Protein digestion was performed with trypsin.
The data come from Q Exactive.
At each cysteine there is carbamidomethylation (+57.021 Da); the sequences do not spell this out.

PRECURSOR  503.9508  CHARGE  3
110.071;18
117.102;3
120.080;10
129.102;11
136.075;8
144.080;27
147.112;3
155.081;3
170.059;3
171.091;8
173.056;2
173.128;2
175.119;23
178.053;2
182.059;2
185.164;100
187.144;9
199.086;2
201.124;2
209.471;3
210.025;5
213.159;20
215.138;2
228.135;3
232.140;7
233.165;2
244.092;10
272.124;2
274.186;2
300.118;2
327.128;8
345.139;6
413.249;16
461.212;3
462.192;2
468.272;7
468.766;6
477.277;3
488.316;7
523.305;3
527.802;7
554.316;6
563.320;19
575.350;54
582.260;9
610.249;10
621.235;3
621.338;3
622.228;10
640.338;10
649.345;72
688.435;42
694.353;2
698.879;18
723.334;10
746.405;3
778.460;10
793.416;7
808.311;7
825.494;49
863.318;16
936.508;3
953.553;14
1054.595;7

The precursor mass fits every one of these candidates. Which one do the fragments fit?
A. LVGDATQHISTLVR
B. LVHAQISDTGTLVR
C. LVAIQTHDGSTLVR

Answer: A
The b and y ion matches total 15 for A, 6 for B and 7 for C.

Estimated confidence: 0.99
Labelled peaks: 110.071: H immonium, 173.056: internal-GD, 173.128: internal-IS-28, 175.119: y1, 185.164: a2, 187.144: internal-TL-28, 201.124: internal-IS, 213.159: b2, 215.138: internal-TL, 244.092: internal-GDA, 272.124: internal-VGD, 274.186: y2, 345.139: internal-GDAT, 413.249: y7^2+, 468.272: y8-18^2+, 468.766: y8-17^2+, 477.277: y8^2+, 488.316: y4, 527.802: y9^2+, 554.316: y10-18^2+, 563.320: y10^2+, 575.350: y5, 640.338: y12-18^2+, 649.345: y12^2+, 688.435: y6, 698.879: y13^2+, 825.494: y7, 953.553: y8, 1054.595: y9